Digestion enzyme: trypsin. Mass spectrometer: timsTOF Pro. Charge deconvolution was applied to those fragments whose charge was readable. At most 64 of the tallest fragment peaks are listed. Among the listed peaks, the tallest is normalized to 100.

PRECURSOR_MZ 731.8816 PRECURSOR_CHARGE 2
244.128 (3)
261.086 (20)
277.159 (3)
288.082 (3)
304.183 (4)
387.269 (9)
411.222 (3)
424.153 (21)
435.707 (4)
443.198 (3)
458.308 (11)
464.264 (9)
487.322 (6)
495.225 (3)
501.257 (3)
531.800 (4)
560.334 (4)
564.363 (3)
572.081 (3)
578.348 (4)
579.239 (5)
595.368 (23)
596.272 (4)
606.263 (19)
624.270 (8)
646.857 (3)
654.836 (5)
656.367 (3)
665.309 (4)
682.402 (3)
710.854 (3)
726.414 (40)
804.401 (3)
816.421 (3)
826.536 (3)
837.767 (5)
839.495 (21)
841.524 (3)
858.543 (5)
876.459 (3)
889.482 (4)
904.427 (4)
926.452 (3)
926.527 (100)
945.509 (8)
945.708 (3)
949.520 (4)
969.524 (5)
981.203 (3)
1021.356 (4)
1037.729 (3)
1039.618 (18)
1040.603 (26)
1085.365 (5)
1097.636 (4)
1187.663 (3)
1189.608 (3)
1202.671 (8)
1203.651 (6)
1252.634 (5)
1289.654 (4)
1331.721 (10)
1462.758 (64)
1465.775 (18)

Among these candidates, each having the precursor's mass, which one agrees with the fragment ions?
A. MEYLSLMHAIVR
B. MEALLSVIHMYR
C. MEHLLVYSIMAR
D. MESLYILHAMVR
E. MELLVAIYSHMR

A
Match counts for b and y ions: 12 for A, 3 for B, 3 for C, 6 for D and 3 for E.

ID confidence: firm, 99%
Fragment matches:
387.269	y3
458.308	y4
595.368	y5
726.414	y6
839.495	y7
926.527	y8
1039.618	y9
1202.671	y10
1331.721	y11
261.086	b2
424.153	b3
624.270	b5
578.348	y5-NH3
606.263	b5-H2O
596.272	a5
1462.758	parent